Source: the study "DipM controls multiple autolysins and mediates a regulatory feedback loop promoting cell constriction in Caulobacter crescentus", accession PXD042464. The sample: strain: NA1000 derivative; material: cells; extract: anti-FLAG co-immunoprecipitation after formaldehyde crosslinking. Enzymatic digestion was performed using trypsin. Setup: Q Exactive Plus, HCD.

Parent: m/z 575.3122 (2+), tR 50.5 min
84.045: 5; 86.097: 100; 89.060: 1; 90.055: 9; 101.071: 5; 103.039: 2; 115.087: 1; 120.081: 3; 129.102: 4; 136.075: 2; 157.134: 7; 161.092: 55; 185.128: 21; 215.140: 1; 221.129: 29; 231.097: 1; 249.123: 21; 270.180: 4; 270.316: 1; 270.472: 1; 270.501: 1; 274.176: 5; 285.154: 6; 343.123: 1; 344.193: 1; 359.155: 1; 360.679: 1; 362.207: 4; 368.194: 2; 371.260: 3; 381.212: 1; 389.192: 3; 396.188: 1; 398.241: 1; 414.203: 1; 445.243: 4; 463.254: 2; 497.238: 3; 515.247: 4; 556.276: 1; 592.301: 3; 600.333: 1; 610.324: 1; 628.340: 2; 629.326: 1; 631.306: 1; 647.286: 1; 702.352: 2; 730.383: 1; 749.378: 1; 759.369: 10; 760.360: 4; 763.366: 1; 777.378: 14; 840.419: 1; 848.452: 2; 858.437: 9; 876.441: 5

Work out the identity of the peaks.
84.045 [Imm-E-H2O] | 86.097 [Imm-L/I] | 90.055 [y1] | 101.071 [Imm-Q] | 120.081 [Imm-F] | 157.134 [int. IA-CO] | 161.092 [y2] | 185.128 [int. IA] | 215.140 [int. LT] | 221.129 [a2] | 231.097 [int. TE] | 249.123 [b2] | 270.180 [int. GVI] | 274.176 [y3] | 285.154 [int. QGV] | 344.193 [b3-H2O] | 359.155 [int. TEQ] | 362.207 [b3] | 398.241 [int. QGVI] | 445.243 [b4-H2O] | 463.254 [b4] | 592.301 [b5] | 702.352 [b6-H2O] | 749.378 [a7] | 759.369 [b7-H2O] | 777.378 [b7] | 848.452 [a8] | 858.437 [b8-H2O] | 876.441 [b8]

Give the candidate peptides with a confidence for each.
TFLTEQGVIAA - secure, 99%

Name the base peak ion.
m/z 86.097 is due to Imm-L/I, that is, the immonium ion of leucine or isoleucine.

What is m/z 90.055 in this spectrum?
It is y1 at m/z 90.055: the last residue (A), charge 1+.